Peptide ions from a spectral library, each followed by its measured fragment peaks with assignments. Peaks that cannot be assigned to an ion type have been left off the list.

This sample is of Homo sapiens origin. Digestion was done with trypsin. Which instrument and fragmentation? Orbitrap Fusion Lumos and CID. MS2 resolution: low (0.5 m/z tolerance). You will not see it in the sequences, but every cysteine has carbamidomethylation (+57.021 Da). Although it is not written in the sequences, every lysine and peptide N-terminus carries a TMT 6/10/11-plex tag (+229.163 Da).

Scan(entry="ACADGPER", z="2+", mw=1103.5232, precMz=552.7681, data=[(175.1, 35, "y1"), (301.3, 20, "b1"), (441.3, 24, "y4-NH3"), (458.3, 922, "y4"), (459.4, 42, "y4 iso1"), (461.3, 15, "b2"), (532.4, 18, "b3"), (544.1, 178, "precursor-H2O++"), (647.4, 999, "b4"), (648.3, 65, "b4 iso1"), (704.4, 46, "b5"), (801.5, 26, "b6"), (804.4, 27, "y7"), (930.5, 113, "b7")])
P(correct): 99%

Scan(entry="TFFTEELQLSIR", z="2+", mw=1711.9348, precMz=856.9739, data=[(726.5, 345, "b4"), (729.5, 465, "y6"), (837.3, 691, "b5-H2O"), (848.1, 999, "precursor-H2O++"), (984.4, 664, "b6"), (1088.6, 410, "y9"), (1225.7, 397, "b8"), (1235.7, 533, "y10"), (1382.7, 779, "y11")])
P(correct): 99%